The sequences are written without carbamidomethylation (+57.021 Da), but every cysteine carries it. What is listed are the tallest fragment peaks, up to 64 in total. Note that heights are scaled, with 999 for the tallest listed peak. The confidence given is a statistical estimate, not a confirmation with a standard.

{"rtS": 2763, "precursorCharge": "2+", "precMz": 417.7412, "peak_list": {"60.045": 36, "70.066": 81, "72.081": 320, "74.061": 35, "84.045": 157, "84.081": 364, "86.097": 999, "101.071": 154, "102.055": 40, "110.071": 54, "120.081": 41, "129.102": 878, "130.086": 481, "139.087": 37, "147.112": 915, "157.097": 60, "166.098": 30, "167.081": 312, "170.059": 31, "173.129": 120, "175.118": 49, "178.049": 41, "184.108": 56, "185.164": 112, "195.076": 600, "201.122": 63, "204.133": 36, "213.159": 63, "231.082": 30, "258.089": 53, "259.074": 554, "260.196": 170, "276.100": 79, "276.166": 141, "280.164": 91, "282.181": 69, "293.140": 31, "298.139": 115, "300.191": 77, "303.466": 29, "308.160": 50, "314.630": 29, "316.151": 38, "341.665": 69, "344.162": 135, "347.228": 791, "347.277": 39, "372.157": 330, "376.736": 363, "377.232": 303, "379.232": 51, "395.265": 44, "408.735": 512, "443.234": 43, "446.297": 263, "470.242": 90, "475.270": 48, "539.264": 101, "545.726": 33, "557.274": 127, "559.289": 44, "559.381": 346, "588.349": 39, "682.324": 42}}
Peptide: QM(+15.99)LVSIK
Assignment confidence: very strong
Could also be: none close
Modified residues: oxidation on M2; Molecular formula: C36H67N9O11S; Calculated mass: 833.4681 Da; Error: -0.3 ppm; Matched intensity: 70%; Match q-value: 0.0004; Protein match: Spore coat protein (BATR1942_02180, A0ABM5LUP9); Location: 100-106
Ion assignments:
- imm(S), 60.045
- imm(V), 72.081
- imm(Q-NH3), 84.045
- imm(K-NH3), 84.081
- imm(L/I), 86.097
- a1, 101.071
- y1-H2O, 129.102
- y1-NH3, 130.086
- y1, 147.112
- int. SI-CO, 173.129
- int. LV-CO, 185.164
- int. SI, 201.122
- int. LV, 213.159
- b2-H2O, 258.089
- b2-NH3, 259.074
- y2, 260.196
- b2, 276.100
- int. LVS-H2O, 282.181
- int. LVS, 300.191
- y3, 347.228
- b3-NH3, 372.157
- prec-H2O++, 408.735
- y4, 446.297
- b4-H2O, 470.242
- b5-H2O, 557.274
- y5, 559.381

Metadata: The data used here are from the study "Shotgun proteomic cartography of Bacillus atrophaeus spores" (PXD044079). Organism of origin: Bacillus atrophaeus ATCC 9372. The sample: strain: ATCC 9372; material: spores; extract: SDS-PAGE single band, trypsin digest. The peptides result from digestion with trypsin. Tandem mass spectra were obtained on Q Exactive HF.